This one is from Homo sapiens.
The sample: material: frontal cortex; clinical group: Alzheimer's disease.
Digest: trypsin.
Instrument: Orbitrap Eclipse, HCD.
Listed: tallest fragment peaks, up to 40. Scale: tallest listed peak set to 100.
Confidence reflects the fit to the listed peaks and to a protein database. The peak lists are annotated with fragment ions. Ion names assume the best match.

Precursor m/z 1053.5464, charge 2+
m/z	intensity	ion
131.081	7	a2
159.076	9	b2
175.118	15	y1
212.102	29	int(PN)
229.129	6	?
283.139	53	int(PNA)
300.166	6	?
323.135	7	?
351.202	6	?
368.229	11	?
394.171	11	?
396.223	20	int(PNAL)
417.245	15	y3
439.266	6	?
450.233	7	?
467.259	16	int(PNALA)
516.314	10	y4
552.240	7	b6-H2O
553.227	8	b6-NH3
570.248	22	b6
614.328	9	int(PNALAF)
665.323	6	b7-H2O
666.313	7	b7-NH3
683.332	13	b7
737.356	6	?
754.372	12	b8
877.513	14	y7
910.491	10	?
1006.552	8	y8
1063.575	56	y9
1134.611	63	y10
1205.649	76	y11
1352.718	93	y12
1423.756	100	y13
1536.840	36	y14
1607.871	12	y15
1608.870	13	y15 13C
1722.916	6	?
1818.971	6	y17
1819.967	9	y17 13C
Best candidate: SAEPNALAFAAGETFLVLER
Confidence: near certain
Elemental formula: C95H148N24O30 | Matched intensity: 90% | Protein: NCK-interacting protein with SH3 domain (NCKIPSD, Q9NZQ3) | Location: 10-29 | Taxon: Homo sapiens | Order taken from the database: S1-A2, P4-N5, T14-L16, L18-E19